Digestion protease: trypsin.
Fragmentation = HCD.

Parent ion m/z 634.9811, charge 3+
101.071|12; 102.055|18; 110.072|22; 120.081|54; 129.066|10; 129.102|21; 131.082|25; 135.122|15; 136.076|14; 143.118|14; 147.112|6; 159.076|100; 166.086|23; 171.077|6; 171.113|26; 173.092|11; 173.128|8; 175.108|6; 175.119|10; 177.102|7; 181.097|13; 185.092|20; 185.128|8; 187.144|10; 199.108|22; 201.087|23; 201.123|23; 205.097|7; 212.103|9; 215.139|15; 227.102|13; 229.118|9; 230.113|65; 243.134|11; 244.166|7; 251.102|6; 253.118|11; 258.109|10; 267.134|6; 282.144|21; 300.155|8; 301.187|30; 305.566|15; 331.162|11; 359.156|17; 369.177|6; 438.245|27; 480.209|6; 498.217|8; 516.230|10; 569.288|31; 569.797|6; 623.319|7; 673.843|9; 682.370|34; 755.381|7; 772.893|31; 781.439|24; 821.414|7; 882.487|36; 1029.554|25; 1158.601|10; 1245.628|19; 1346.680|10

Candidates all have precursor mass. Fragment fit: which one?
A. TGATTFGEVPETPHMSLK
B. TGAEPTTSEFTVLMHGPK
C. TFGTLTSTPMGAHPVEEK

B.

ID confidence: 0.99
Peak assignments:
ion	m/z
y1	147.112
y2	244.166
y3	301.187
y4	438.245
y5	569.288
y6	682.370
y7	781.439
y8	882.487
y9	1029.554
y10	1158.601
y11	1245.628
y11++	623.319
y12	1346.680
y12++	673.843
y14++	772.893
b2	159.076
b3	230.113
b4	359.156
y1-H2O	129.102
b3-H2O	212.103
a2	131.082
a4	331.162
int GA-CO	101.071
int GA	129.066
int PT-CO	171.113
int AE-CO	173.092
int TV-CO	173.128
int PT-H2O	181.097
int PT	199.108
int AE	201.087
int TV	201.123
int EP	227.102
int GAE	258.109
int PTT-H2O	282.144
int PTT	300.155
int PTTSE	516.230
Imm-E	102.055
Imm-H	110.072
Imm-F	120.081